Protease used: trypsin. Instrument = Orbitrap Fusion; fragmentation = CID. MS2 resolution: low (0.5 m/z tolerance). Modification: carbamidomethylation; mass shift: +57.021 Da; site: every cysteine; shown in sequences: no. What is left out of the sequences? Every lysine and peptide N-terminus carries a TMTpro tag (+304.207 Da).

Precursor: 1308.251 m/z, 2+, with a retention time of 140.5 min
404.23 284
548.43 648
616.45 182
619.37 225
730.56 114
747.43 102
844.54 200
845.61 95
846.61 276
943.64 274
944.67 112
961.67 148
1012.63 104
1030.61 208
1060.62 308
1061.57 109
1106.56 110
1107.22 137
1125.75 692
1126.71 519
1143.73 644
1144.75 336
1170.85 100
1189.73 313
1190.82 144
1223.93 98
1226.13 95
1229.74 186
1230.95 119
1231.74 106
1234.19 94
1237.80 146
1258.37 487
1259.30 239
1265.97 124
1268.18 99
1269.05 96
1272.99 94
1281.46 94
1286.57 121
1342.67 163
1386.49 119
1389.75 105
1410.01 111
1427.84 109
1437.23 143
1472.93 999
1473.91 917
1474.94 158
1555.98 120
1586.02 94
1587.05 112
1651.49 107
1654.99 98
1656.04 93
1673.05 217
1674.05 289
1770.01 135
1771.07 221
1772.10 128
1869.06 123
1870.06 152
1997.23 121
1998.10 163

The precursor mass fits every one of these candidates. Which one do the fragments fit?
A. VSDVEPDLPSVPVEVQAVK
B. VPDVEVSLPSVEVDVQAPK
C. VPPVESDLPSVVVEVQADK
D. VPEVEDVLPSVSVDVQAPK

B (VPDVEVSLPSVEVDVQAPK). Count the b and y ions that match: 3 for A, 23 for B, 3 for C and 14 for D.

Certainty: 99%
What each peak is:
- b(1)+, 404.23
- y(2)+, 548.43
- b(3)+, 616.45
- y(3)+, 619.37
- y(4)-NH3+, 730.56
- y(4)+, 747.43
- b(5)+, 844.54
- b(5)+ 13C, 845.61
- y(5)+, 846.61
- b(6)+, 943.64
- b(6)+ 13C, 944.67
- y(6)+, 961.67
- b(7)-H2O+, 1012.63
- b(7)+, 1030.61
- y(7)+, 1060.62
- y(7)+ 13C, 1061.57
- b(8)-H2O+, 1125.75
- b(8)-H2O+ 13C, 1126.71
- b(8)+, 1143.73
- b(8)+ 13C, 1144.75
- y(8)+, 1189.73
- y(8)+ 13C, 1190.82
- y(11)+, 1472.93
- y(11)+ 13C, 1473.91
- b(12)+, 1555.98
- y(12)+, 1586.02
- y(12)+ 13C, 1587.05
- b(13)+, 1654.99
- b(13)+ 13C, 1656.04
- y(13)+, 1673.05
- b(14)+, 1770.01
- y(14)+, 1772.10
- b(15)+, 1869.06
- b(15)+ 13C, 1870.06
- b(16)+, 1997.23
- b(16)+ 13C, 1998.10